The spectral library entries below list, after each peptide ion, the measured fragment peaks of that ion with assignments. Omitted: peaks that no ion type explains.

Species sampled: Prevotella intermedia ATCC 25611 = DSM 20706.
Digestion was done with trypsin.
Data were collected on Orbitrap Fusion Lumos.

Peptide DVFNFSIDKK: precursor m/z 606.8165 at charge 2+
86.096,4 [Imm-L/I]  120.080,45 [Imm-F]  129.102,11 [y1-H2O]  130.086,3 [y1-NH3]  147.113,10 [y1]  187.108,100 [a2]  215.103,35 [b2]  219.148,3 [internal VF-CO]  234.124,7 [internal FN-CO]  244.129,5 [internal DK]
247.143,2 [internal VF]  257.199,3 [y2-H2O]  262.119,24 [internal FN]  275.208,23 [y2]  316.150,3 [internal SID]  357.215,2 [internal IDK]  362.171,7 [b3]  390.235,10 [y3]  409.186,3 [internal FNF]  426.236,3 [y7++]
463.220,4 [internal FSID]  476.213,4 [b4]  491.258,4 [y8-NH3++]  496.219,2 [internal FNFS]  499.769,25 [y8++]  503.319,6 [y4]  549.305,4 [y9++]  572.342,2 [y5-H2O]  590.351,26 [y5]  598.308,2 [prec-NH3++]
623.280,3 [b5]  719.408,3 [y6-H2O]  737.419,36 [y6]  833.448,3 [y7-H2O]  834.435,10 [y7-NH3]  851.461,40 [y7]  981.503,12 [y8-NH3]  998.529,50 [y8]
Est. probability: 0.99

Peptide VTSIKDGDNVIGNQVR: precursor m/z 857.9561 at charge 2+
173.128,12 [a2]  175.118,12 [y1]  201.123,4 [b2]  242.186,6 [internal IK]  270.145,53 [b3-H2O]  288.154,8 [b3]  383.228,11 [b4-H2O]  402.245,6 [y3]  573.311,30 [y5]  644.362,11 [b6]
649.330,8 [y12-NH3++]  657.842,27 [y12++]  686.395,26 [y6]  714.386,12 [y13++]  748.898,5 [y14-H2O++]  757.900,15 [y14++]  785.464,12 [y7]  799.421,6 [y15-H2O++]  808.424,8 [y15++]  816.405,6 [b8]
848.953,13 [prec-H2O++]  849.449,19 [prec-NH3++]  899.505,30 [y8]  1014.528,9 [y9]  1071.553,52 [y10]  1169.558,10 [y11-NH3]  1186.580,100 [y11]  1314.675,44 [y12]  1427.748,6 [y13]  1514.793,8 [y14]
Est. probability: 0.99

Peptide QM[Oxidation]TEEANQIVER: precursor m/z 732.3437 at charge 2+
104.052,20 [Imm-M]  175.119,56 [y1]  259.074,37 [b2-NH3]  276.101,15 [b2]  304.162,26 [y2]  360.120,16 [b3-NH3]  403.230,51 [y3]  516.315,39 [y4]  723.339,76 [prec-H2O++]  723.841,100 [prec-H2O++ iso1]
758.416,51 [y6]  829.453,87 [y7]  958.493,92 [y8]  1087.540,33 [y9]  1188.584,87 [y10]
Est. probability: 0.99

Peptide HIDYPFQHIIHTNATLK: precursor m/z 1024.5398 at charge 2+
110.071,60 [Imm-H]  223.155,100 [a2]  239.114,10 [internal HT]  251.150,71 [b2]  348.167,47 [b3-H2O]  361.242,11 [y3]  366.177,71 [b3]  432.280,14 [y4]  501.246,25 [a4]  529.240,45 [b4]
546.328,10 [y5]  576.289,10 [b9++]  623.330,14 [internal PFQHI]  647.372,26 [y6]  760.416,14 [y13++]  784.430,40 [y7]  808.902,14 [b13++]  841.950,16 [y14++]  844.411,11 [b14++]  885.936,24 [b15-H2O++]
897.512,27 [y8]  899.472,16 [y15++]  901.418,24 [b7]  956.007,12 [y16++]  1010.600,16 [y9]  1016.018,13 [prec-NH3++]  1038.476,26 [b8]  1147.660,20 [y10]  1151.563,26 [b9]  1264.644,24 [b10]
1502.822,16 [y13-NH3]  1519.834,51 [y13]  1670.785,12 [b14-NH3]  1682.906,18 [y14]  1797.915,21 [y15]
Est. probability: 0.99